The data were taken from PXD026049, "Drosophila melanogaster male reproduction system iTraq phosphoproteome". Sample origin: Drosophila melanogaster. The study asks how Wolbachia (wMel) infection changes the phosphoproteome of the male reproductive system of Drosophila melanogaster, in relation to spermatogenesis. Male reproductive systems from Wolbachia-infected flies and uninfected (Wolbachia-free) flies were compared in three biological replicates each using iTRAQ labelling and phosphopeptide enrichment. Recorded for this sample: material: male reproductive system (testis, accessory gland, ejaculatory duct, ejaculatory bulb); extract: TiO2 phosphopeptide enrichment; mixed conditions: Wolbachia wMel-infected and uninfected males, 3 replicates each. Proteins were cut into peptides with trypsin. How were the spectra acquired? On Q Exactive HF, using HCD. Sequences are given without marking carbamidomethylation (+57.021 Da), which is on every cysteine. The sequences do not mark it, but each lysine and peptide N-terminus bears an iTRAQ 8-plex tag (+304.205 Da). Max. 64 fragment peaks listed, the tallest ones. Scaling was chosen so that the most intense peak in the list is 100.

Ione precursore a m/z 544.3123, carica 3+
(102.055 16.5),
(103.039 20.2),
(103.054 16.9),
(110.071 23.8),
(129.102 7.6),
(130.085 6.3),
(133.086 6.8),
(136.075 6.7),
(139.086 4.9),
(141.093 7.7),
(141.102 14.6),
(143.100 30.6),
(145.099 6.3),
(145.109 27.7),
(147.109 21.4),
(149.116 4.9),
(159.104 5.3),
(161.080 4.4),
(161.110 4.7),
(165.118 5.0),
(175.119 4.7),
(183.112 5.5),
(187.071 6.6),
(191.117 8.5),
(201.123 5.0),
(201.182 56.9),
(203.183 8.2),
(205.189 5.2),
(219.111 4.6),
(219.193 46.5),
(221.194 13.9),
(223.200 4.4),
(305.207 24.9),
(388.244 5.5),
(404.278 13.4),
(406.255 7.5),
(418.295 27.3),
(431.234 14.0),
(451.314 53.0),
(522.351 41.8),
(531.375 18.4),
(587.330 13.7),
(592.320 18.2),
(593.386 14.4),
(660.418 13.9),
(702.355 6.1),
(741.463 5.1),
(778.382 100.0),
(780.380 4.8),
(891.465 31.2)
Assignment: TGEADIFAAK
Confidence: confident
Molecular formula: C59[13C]14H119N17[15N]2O22 | Theoretical neutral mass: 1629.9187 Da | Bond coverage: 7 of 9 | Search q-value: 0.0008 | Protein match: Large ribosomal subunit protein eL6 (RpL6, Q9V9W3) | Protein positions: 198-207 | Taxon: Drosophila melanogaster | Neutral mass: 1629.915 Da
Peak annotations: 451.314 is y1, 522.351 is y2, 593.386 is y3, 406.255 is b1, 592.320 is b3, 778.382 is b5, 891.465 is b6, 102.055 is E immonium, 305.207 is intact tag